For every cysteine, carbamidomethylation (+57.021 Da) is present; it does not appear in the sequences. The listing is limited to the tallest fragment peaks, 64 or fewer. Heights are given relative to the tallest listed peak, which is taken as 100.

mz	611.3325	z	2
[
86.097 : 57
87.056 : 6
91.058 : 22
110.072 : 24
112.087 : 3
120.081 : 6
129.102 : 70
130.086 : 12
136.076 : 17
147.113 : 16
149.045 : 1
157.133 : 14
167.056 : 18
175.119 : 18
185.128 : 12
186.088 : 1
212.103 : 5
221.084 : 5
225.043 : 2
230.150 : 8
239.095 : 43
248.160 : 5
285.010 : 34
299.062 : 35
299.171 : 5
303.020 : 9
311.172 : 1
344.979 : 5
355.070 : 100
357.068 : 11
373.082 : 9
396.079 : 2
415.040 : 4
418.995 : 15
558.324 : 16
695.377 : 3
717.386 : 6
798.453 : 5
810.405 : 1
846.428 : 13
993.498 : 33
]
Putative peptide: IANLDHPNVTK - 99%
Modified residues: none; Chemical formula: C53H88N16O17; Calculated monoisotopic mass: 1220.6513 Da; Error: -0.7 ppm; Share of listed intensity explained: 37%; Cleavages seen: 7 of 10; Observed mass: 1220.650 Da; Stretches of unproven order: I1-A2, P7-V9
Assignments: 86.10 (imm(L/I)); 87.06 (imm(N)); 110.07 (imm(H)); 129.10 (y1-18); 130.09 (y1-17); 147.11 (y1); 157.13 (a2); 185.13 (b2); 230.15 (y2-18); 248.16 (y2); 299.17 (b3); 311.17 (internal PNV); 558.32 (y5); 695.38 (y6); 810.41 (y7)

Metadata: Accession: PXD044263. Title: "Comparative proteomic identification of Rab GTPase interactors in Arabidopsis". The sample derives from Arabidopsis thaliana. enzyme=trypsin. Which instrument? Q Exactive.